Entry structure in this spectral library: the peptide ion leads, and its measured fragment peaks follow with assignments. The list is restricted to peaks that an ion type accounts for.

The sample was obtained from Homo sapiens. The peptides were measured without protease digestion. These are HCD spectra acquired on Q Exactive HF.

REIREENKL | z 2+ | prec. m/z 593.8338
84.045: 6 [imm E-H2O]
84.082: 55 [imm K-NH3]
86.097: 9 [imm L/I]
87.056: 4 [imm N]
101.108: 3 [imm K]
102.056: 4 [imm E]
112.088: 4 [imm R-NH3]
260.198: 5 [y2]
286.152: 10 [b2]
342.694: 6 [b5^2+]
399.238: 6 [b3]
407.216: 25 [b6^2+]
451.262: 4 [y7^2+]
455.722: 4 [b7-NH3^2+]
464.237: 10 [b7^2+]
503.283: 4 [y4]
519.773: 13 [b8-NH3^2+]
528.285: 90 [b8^2+]
555.340: 5 [b4]
584.831: 11 [precursor-H2O^2+]
585.320: 100 [precursor-NH3^2+]
632.325: 3 [y5]
796.397: 9 [b6-NH3]
901.516: 7 [y7]
910.438: 3 [b7-NH3]
1030.558: 9 [y8]
Probability correct: 99%

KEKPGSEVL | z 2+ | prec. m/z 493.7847
70.066: 37 [imm P]
72.082: 76 [imm V]
84.045: 6 [imm E-H2O]
84.082: 100 [imm K-NH3]
86.097: 35 [imm L/I]
101.108: 6 [a1]
102.056: 6 [imm E]
132.102: 35 [y1]
155.082: 3 [internal PG]
189.087: 2 [internal SE-CO]
199.072: 2 [internal SE-H2O]
201.124: 4 [internal EV-CO]
217.083: 4 [internal SE]
224.104: 2 [internal PGS-H2O]
226.156: 4 [internal KP]
229.119: 2 [internal EV]
231.171: 18 [y2]
240.135: 17 [b2-H2O]
241.119: 4 [b2-NH3]
242.114: 3 [internal PGS]
258.146: 5 [b2]
369.694: 7 [b7-H2O^2+]
370.186: 11 [b7-NH3^2+]
371.157: 10 [internal PGSE]
378.699: 21 [b7^2+]
386.241: 8 [b3]
419.228: 7 [b8-H2O^2+]
419.720: 12 [b8-NH3^2+]
428.234: 19 [b8^2+]
470.227: 7 [internal PGSEV]
484.776: 2 [precursor-H2O^2+]
485.268: 13 [precursor-NH3^2+]
540.315: 2 [b5]
601.321: 10 [y6]
627.353: 2 [b6]
729.416: 5 [y7]
738.380: 3 [b7-H2O]
739.364: 4 [b7-NH3]
756.391: 17 [b7]
855.460: 8 [b8]
858.459: 4 [y8]
Probability correct: 99%